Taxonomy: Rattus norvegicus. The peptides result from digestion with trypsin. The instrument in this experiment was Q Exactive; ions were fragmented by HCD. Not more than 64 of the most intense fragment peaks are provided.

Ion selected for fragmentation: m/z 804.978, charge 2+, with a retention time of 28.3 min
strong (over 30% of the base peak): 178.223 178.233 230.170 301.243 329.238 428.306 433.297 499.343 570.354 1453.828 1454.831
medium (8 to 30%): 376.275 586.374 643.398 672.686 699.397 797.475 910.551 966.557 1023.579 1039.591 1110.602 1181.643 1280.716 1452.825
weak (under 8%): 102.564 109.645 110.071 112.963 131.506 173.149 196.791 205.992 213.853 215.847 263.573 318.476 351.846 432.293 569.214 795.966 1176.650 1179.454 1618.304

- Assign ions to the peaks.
  y1 (376.275), y2 (433.297), y3 (570.354), y4 (699.397), y7 (966.557), y8 (1023.579), y9 (1110.602), y10 (1181.643), y11 (1280.716), b1 (329.238), b2 (428.306), b3 (499.343), b4 (586.374), b5 (643.398), b7 (797.475), b8 (910.551), b9 (1039.591), b10 (1176.650), a1 (301.243), parent-H2O++ (795.966), immonium H (110.071), intact tag (230.170)

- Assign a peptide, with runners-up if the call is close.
  (+229.16)-VVASGPGLEHGK(+229.16)
How sure: 99%

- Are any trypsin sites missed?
  None.

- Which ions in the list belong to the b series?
  b1, b2, b3, b4, b5, b7, b8, b9 and b10.

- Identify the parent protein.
  Filamin B (Flnb, A0A0G2JXT8), residues 1136 to 1147.

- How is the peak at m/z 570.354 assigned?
  m/z 570.354 corresponds to y3, i.e. the last 3 residues (HGK), charge 1+.